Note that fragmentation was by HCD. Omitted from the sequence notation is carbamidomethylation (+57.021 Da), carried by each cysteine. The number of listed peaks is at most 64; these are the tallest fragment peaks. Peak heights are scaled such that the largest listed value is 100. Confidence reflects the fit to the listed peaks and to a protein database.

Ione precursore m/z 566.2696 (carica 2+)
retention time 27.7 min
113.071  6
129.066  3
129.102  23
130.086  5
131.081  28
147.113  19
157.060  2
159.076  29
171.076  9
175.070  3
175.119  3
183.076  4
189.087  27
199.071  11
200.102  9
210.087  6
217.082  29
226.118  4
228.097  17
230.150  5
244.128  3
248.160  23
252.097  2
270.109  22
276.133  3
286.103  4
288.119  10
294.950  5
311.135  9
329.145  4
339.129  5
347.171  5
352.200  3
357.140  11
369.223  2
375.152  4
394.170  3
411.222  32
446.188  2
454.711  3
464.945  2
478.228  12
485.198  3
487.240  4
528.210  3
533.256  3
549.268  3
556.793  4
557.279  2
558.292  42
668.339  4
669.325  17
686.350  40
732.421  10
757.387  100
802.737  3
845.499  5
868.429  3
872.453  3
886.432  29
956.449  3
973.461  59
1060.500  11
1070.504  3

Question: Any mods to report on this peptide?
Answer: Modifications to report: none.

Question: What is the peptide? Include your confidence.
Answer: ASSEAQFYTK
Conf.: 0.99

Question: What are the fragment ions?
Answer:
- 129.102: y1-H2O
- 130.086: y1-NH3
- 131.081: a2
- 147.113: y1
- 157.060: int. SS-H2O
- 159.076: b2
- 175.070: int. SS
- 189.087: int. SE-CO
- 199.071: int. SE-H2O
- 200.102: int. AQ
- 217.082: int. SE
- 228.097: b3-H2O
- 230.150: y2-H2O
- 248.160: y2
- 270.109: int. SEA-H2O
- 276.133: int. QF
- 288.119: int. SEA
- 311.135: int. EAQ-H2O
- 329.145: int. EAQ
- 347.171: int. AQF
- 357.140: b4-H2O
- 375.152: b4
- 411.222: y3
- 446.188: b5
- 478.228: y8-H2O^2
- 487.240: y8^2
- 558.292: y4
- 668.339: y5-H2O
- 669.325: y5-NH3
- 686.350: y5
- 757.387: y6
- 886.432: y7
- 973.461: y8
- 1060.500: y9

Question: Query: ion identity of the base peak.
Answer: The signal at m/z 757.387 corresponds to y6, namely the last 6 residues (AQFYTK), charge 1+.